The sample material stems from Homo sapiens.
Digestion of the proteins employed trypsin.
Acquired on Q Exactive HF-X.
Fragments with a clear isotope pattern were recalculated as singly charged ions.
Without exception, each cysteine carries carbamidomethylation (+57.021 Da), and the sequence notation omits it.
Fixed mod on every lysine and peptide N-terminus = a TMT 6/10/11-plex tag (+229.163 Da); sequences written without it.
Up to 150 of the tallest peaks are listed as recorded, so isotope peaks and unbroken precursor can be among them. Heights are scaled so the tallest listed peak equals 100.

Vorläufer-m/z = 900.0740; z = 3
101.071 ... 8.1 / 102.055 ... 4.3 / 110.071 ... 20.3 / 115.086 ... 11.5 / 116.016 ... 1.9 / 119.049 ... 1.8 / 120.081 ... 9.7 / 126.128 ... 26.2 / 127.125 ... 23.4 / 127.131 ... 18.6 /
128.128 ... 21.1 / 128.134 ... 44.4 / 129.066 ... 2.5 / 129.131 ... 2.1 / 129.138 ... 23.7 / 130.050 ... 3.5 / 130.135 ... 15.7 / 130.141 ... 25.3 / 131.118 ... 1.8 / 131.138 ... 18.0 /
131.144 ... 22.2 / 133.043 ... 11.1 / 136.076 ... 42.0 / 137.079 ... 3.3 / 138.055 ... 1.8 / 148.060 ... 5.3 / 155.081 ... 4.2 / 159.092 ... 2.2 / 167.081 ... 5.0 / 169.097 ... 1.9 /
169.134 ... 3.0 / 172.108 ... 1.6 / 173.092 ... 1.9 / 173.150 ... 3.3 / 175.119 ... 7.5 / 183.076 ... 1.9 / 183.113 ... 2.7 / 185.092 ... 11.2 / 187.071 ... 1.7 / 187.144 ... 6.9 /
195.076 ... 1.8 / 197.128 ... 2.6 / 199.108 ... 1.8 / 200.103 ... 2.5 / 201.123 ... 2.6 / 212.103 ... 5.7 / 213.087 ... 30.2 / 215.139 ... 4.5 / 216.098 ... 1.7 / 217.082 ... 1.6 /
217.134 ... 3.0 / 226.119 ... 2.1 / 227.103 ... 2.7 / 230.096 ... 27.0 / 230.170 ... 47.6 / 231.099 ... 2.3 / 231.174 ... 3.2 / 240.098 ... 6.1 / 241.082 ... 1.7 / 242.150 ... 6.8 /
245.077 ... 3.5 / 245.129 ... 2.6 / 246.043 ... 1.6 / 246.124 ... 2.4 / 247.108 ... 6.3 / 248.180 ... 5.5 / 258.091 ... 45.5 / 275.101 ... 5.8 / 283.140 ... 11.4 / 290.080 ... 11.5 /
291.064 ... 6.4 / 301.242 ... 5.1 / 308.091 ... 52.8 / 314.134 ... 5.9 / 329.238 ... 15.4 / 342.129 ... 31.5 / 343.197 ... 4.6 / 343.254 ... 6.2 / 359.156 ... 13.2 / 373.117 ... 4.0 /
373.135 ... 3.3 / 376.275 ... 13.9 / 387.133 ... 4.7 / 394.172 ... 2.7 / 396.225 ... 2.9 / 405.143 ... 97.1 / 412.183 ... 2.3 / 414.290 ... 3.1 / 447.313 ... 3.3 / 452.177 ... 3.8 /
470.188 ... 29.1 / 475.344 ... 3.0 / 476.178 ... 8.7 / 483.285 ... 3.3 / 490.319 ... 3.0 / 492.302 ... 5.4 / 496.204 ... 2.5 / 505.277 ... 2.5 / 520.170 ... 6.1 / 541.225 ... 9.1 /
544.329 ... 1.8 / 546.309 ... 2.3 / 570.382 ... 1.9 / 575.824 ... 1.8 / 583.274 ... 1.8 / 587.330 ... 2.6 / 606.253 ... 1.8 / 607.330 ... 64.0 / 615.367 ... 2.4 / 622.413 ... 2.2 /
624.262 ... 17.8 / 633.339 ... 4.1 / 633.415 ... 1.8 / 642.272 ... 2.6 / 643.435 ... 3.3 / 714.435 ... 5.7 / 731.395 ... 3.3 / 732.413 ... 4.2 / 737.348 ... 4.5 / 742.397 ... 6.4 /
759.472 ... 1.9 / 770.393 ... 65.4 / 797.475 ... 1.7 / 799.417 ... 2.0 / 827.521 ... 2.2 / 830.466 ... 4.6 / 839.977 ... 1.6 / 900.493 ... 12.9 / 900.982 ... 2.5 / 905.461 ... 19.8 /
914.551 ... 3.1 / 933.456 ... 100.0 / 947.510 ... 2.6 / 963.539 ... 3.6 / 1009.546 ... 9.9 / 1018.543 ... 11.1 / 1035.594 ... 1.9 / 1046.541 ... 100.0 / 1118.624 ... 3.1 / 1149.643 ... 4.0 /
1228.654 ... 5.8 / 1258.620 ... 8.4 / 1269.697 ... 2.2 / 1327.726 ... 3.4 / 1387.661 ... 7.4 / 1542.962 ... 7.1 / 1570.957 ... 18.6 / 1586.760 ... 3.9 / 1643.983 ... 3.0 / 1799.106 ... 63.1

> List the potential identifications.
VYDYYLPDEQATIQYSDPCE - 99%

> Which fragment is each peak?
101.071 → imm Q
102.055 → imm E
126.128 → tag reporter
127.125 → tag reporter
127.131 → tag reporter
128.128 → tag reporter
128.134 → tag reporter
129.131 → tag reporter
129.138 → tag reporter
130.050 → y1-H2O
130.135 → tag reporter
130.141 → tag reporter
131.138 → tag reporter
131.144 → tag reporter
133.043 → imm C(cam)
136.076 → imm Y
137.079 → imm Y isotope
148.060 → y1
155.081 → AT-H2O internal
172.108 → QA-CO internal
173.092 → AT internal
185.092 → PD-CO internal
187.144 → TI-CO internal
197.128 → TI-H2O internal
200.103 → QA internal
213.087 → PD internal
215.139 → TI internal
217.082 → DE-CO internal
230.096 → PC-CO internal
230.170 → tag ion
231.099 → PC-CO internal isotope
231.174 → tag ion isotope
242.150 → IQ internal
245.077 → DE internal
258.091 → PC internal
290.080 → y2-H2O
301.242 → a1
308.091 → y2
329.238 → b1
342.129 → PDE internal
343.197 → TIQ internal
373.117 → DPC internal
373.135 → DEQ internal
387.133 → y3-H2O
405.143 → y3
470.188 → PDEQ internal
492.302 → b2
520.170 → y4
541.225 → PDEQA internal
607.330 → b3
642.272 → PDEQAT internal
742.397 → a4
770.393 → b4
905.461 → a5
933.456 → b5
1018.543 → a6
1046.541 → b6
1258.620 → b8
1387.661 → b9
1586.760 → b11

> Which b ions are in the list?
b1, b2, b3, b4, b5, b6, b8, b9 and b11.

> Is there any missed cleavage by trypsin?
None present.

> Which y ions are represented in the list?
y1, y2, y3 and y4.